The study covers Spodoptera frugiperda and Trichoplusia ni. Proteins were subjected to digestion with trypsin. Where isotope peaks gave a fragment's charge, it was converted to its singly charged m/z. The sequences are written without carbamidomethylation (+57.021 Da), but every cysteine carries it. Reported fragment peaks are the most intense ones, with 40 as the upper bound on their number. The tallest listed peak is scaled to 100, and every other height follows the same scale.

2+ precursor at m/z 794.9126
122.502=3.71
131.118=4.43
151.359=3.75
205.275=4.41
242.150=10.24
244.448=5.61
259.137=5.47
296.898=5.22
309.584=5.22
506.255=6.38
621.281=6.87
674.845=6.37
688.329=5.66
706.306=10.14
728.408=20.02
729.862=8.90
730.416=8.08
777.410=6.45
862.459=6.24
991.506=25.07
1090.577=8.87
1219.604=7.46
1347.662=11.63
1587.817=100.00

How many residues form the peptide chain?
Length: 13 residues.

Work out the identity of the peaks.
- y4, 506.255
- y5 +D, 621.281
- y7 +IK, 862.459
- y8 +E, 991.506
- y9 +V, 1090.577
- y10 +E, 1219.604
- y11 +Q, 1347.662
- b2 +IQ, 242.150
- y2-NH3, 259.137
- y12-NH3^2+, 729.862

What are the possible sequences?
IQQEVEIKDTETR - 0.99